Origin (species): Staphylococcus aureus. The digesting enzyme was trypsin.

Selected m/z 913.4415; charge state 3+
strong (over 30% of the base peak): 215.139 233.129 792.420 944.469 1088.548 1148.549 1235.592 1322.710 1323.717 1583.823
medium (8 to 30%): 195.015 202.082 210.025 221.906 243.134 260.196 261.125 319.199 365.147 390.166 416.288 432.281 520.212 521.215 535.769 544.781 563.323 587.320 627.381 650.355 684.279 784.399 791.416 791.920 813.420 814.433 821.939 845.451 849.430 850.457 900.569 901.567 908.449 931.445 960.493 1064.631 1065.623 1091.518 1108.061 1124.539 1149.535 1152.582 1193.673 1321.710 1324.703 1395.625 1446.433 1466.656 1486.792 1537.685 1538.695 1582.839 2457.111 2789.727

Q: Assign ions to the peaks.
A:
- y11, 1235.592
- y8, 944.469
- y10, 1148.549
- b11, 1088.548
- y7, 813.420
- y12, 1395.625
- y13, 1466.656
- y3, 319.199
- b10, 960.493
- y6, 650.355
- y14 iso1, 1538.695
- y9, 1091.518
- b11 2+, 544.781
- b11-H2O 2+, 535.769
- y5, 563.323
- b7, 627.381
- y14, 1537.685
- y4, 432.281
- b9, 845.451

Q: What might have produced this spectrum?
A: LGTGKVASMDQLAAC[Carbamidomethyl]SGFMYSMITAK (confidence 98%)

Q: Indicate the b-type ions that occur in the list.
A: b7, b9, b10 and b11.

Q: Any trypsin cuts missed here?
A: 1; cleavage was missed after K5.

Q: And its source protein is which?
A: Beta-ketoacyl-[acyl-carrier-protein] synthase III (fabH, P68795), residues 98 to 123.